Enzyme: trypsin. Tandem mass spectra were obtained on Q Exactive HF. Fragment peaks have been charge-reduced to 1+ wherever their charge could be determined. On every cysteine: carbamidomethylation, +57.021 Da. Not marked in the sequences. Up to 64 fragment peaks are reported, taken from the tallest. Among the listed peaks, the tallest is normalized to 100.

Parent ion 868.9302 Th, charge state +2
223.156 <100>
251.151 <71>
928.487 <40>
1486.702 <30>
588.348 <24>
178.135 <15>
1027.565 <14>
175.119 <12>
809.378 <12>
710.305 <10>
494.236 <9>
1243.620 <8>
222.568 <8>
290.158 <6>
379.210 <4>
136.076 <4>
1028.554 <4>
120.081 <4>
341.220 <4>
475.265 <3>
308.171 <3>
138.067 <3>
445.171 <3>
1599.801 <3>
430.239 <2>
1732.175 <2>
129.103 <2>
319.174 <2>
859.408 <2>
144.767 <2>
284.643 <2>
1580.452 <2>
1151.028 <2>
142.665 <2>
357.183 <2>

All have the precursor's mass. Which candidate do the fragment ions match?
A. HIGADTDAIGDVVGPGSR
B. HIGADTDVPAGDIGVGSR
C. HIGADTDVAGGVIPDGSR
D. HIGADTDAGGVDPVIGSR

B. b and y ions matched in the spectrum: 11 for A, 15 for B, 13 for C and 11 for D.

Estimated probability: 99%
Matched peaks:
* 223.156 = a2
* 251.151 = b2
* 928.487 = y10
* 1486.702 = y16
* 588.348 = y6
* 1027.565 = y11
* 175.119 = y1
* 809.378 = b8
* 710.305 = b7
* 494.236 = b5
* 1243.620 = y13
* 290.158 = b3-H2O
* 379.210 = b4
* 475.265 = y5
* 308.171 = b3
* 1599.801 = y17
* 319.174 = y3